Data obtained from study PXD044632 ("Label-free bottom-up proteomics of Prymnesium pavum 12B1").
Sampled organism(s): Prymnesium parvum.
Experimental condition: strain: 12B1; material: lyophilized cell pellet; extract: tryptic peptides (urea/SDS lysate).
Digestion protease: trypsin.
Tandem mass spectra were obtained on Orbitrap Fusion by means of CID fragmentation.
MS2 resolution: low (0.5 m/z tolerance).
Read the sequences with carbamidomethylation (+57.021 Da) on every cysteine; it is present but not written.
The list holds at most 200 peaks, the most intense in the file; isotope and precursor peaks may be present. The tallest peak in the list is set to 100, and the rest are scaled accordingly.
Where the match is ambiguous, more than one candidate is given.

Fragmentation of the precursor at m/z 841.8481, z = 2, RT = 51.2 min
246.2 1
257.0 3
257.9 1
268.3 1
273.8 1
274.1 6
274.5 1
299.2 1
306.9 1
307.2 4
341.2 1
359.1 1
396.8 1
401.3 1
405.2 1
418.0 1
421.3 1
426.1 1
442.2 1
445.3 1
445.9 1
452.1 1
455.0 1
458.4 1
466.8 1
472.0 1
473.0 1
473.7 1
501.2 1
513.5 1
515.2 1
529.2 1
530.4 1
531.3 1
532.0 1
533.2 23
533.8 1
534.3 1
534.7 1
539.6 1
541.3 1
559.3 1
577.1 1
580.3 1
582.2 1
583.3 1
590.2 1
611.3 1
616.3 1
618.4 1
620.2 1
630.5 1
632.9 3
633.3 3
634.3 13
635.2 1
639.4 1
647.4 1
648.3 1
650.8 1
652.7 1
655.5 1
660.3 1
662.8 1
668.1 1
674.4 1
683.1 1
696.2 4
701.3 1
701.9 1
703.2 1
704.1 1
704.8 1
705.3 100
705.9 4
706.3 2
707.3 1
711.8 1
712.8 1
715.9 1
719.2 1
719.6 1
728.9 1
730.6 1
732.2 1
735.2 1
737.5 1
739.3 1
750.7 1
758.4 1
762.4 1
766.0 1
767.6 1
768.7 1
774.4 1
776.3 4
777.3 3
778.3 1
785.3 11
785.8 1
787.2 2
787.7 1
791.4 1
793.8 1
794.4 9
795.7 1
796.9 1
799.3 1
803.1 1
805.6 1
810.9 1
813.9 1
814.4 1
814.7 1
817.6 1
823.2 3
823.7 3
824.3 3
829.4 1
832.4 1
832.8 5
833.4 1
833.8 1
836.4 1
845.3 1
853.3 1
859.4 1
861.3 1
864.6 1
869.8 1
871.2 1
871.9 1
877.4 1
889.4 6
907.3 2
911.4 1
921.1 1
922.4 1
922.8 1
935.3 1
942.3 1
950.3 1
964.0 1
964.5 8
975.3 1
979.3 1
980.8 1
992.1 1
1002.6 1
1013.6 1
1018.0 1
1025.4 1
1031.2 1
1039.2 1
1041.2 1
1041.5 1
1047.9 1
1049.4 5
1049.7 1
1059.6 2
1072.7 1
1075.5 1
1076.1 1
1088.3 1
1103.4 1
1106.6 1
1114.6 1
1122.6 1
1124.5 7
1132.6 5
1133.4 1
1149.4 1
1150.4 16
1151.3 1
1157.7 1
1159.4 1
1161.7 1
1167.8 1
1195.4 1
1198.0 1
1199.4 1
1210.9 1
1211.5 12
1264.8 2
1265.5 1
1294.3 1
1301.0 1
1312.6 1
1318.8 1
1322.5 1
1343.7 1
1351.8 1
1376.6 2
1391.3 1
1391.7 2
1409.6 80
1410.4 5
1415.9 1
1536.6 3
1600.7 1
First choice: ICPTSCGLCTPECK, 99%
Theoretical neutral mass: 1681.6932 Da
Share of listed intensity explained: 68%
Bond coverage: 10 of 13
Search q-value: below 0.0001
Protein match: ShKT domain-containing protein (AB1Y20_021175, A0AB34JKS4)
Protein positions: 88-101
Order taken from the database: P3-T4, G7-L8, P11-E12
Annotation:
b_2-NH3	257.0
b_2	274.1
y_2	307.2
y_4	533.2
y_5	634.3
y_5 iso1	635.2
y_12-H2O++	696.2
y_12++	705.3
y_13++	785.3
y_6	794.4
p-H2O++	832.8
y_8	964.5
b_9	1049.4
y_9	1124.5
b_10-H2O	1132.6
b_10	1150.4
b_10 iso1	1151.3
y_10	1211.5
b_12	1376.6
y_12-H2O	1391.7
y_12	1409.6
y_12 iso1	1410.4
b_13	1536.6